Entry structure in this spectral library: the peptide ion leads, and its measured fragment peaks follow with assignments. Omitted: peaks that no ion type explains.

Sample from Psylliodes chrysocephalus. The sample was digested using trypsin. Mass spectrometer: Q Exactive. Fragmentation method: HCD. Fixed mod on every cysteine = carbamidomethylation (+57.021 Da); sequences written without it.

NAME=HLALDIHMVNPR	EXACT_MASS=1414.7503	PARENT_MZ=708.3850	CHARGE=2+
m/z (Th)	Abundance	annotation
110.0716	440	imm(H)
175.1190	78	y1
223.1552	721	a2
251.1500	999	b2
272.1709	101	y2
304.1762	254	b3-18
322.1871	190	b3
386.2147	86	y3
435.2707	92	b4
485.2836	84	y4
550.2986	176	b5
583.3116	129	y10^2+
616.3226	129	y5
639.8526	133	y11^2+
663.3826	90	b6
699.3734	122	p-18^2+
753.3828	282	y6
866.4659	237	y7
981.4924	254	y8
1094.5759	226	y9
1165.6145	872	y10
1278.6974	147	y11
Confidence in the match: 0.99

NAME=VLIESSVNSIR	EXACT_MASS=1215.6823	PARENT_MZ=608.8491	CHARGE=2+
m/z (Th)	Abundance	annotation
84.0449	86	imm(E-18)
86.0969	785	imm(L/I)
173.1286	183	internal SI-28
175.1190	211	y1
185.1648	874	a2
201.1230	140	internal SI
213.1597	999	b2
215.1390	221	internal IE-28
243.1338	252	internal IE
288.2035	101	y2
326.2423	108	b3
489.2767	100	y4
588.3499	92	y5
675.3850	191	y6
762.4108	721	y7
873.4346	149	y8-18
891.4527	848	y8
1004.5366	713	y9
Confidence in the match: 0.99